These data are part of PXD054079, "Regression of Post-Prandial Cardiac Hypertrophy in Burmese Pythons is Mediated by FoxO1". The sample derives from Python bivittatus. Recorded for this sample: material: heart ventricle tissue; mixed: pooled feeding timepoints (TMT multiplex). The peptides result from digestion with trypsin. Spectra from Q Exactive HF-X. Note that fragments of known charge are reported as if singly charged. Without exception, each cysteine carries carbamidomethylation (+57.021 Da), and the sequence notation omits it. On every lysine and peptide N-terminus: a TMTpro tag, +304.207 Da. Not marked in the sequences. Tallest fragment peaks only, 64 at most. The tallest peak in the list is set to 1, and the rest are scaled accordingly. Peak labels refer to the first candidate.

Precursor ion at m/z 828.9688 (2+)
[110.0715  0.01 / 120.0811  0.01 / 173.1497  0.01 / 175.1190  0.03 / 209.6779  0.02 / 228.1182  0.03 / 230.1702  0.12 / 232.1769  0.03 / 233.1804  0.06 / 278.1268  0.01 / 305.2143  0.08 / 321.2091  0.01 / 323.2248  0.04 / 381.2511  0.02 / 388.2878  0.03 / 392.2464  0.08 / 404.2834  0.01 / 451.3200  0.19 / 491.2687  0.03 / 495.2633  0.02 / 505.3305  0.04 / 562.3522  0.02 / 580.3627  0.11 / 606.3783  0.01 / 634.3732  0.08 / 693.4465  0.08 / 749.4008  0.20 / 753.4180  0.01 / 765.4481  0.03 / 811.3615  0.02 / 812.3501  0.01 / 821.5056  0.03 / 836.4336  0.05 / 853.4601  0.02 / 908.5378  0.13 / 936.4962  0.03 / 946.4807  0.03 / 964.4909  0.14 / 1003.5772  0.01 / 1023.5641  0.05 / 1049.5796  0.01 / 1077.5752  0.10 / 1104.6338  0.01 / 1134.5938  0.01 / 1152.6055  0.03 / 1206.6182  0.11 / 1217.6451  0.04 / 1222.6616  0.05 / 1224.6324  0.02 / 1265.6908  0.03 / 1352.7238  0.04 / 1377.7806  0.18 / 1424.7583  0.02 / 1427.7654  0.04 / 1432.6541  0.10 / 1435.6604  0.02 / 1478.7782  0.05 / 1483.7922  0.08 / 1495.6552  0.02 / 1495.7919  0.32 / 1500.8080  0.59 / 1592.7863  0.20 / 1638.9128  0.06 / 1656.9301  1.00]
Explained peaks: {"y1": 451.3200, "y2": 580.3627, "y3": 693.4465, "y4": 821.5056, "y5": 908.5378, "y6": 1023.5641, "y7": 1152.6055, "y8": 1265.6908, "b1": 392.2464, "b2": 505.3305, "b3": 634.3732, "b4": 749.4008, "b5": 836.4336, "b6": 964.4909, "b7": 1077.5752, "b8": 1206.6182, "y2-H2O": 562.3522, "y7-H2O": 1134.5938, "b6-H2O": 946.4807, "a3": 606.3783, "a6": 936.4962, "a7": 1049.5796, "parent": 1656.9301, "cleaved tag": 305.2143}
Candidate sequences:
- SLEDSQIEK | 0.99
Modifications: only the fixed ones; Elemental formula: C59[13C]14H123N13[15N]4O25; Monoisotopic mass: 1655.9227 Da; Cleavages seen: 8 of 8; Source protein: Cytochrome b-c1 complex subunit 1, mitochondrial (LOC103055348, A0A9F2MWI5); Residues: 156-164; Species: Python bivittatus